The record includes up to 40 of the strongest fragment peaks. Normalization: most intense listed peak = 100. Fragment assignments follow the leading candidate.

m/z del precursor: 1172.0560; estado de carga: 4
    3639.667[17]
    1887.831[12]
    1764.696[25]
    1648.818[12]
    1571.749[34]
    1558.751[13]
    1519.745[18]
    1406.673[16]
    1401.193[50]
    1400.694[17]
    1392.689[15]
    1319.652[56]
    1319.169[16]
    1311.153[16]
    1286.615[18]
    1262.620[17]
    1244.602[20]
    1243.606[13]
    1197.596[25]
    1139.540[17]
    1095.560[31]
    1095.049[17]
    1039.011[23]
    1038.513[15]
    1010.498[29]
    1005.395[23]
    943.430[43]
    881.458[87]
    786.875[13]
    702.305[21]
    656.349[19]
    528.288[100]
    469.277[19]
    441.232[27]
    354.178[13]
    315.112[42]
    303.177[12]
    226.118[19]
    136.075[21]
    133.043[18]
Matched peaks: 133.04 immonium C(cam); 136.08 immonium Y; 226.12 internal-PQ; 303.18 y2; 315.11 internal-PGC(cam); 354.18 internal-PQQ; 441.23 y7²⁺; 528.29 y4; 656.35 y5; 881.46 y7; 943.43 y16²⁺; 1010.50 y8; 1038.51 b18²⁺; 1039.01 b18²⁺ isotope; 1095.05 b19²⁺; 1095.56 b19²⁺ isotope; 1139.54 y9; 1243.61 b11; 1244.60 b11 isotope; 1262.62 b22²⁺; 1286.62 y10; 1319.17 b23²⁺; 1400.69 b24²⁺; 1401.19 b24²⁺ isotope; 1406.67 b12; 1519.75 b13; 1571.75 y13
Rank 1: RPSYTNGPQEIYIQQGK(cm)GIFGMIYPGC(cam)PSTFEEPQQPQQR (confidence 35%); alternatively another sequence or form (confidence 65%)

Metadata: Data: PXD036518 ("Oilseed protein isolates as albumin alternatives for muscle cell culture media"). Protease: trypsin. Measured on Orbitrap Exploris 480 (HCD).